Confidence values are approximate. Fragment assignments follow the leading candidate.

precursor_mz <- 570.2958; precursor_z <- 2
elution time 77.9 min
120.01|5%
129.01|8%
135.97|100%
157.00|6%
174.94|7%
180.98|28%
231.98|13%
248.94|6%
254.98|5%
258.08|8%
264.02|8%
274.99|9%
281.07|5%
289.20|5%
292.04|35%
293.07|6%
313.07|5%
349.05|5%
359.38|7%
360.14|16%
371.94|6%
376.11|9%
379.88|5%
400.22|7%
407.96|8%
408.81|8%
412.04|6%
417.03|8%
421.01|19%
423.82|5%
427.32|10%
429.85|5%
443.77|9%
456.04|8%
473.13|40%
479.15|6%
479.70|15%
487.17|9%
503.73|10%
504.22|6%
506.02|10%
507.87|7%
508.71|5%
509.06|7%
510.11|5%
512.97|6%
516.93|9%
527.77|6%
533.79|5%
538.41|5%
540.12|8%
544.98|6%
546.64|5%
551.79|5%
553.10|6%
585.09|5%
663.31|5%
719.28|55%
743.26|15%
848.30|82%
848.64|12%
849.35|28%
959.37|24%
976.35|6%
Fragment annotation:
174.94: y1 +R
231.98: y2 +G
360.14: y3 +Q
473.13: y4 +L
719.28: y6 +FV
848.30: y7 +E
976.35: y8 +Q
292.04: b2 +YQ
421.01: b3 +E
157.00: y1-H2O
456.04: y4-NH3
959.37: y8-NH3
479.70: y8-H2O²⁺
274.99: b2-NH3
264.02: a2
540.12: a4
120.01: immonium F
Assignment: YQEFVLQGR - 0.99
Modified residues: none
Formula: C52H78N14O15
Mass error: -0.1 ppm
Intensity explained: 44%
Bonds covered: 7 of 8
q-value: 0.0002
From protein: ABC-type transporter, periplasmic component (H16_A2383, Q0K943)
Taxon: Cupriavidus necator
Stretches of unproven order: F4-V5

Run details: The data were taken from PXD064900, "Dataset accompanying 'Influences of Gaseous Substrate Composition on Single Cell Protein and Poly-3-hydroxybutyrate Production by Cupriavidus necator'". The biological source of the sample is Cupriavidus necator H16. Digestion: trypsin. Source instrument: Orbitrap Fusion Lumos. Low-resolution MS/MS; allow 0.5 m/z on fragment masses.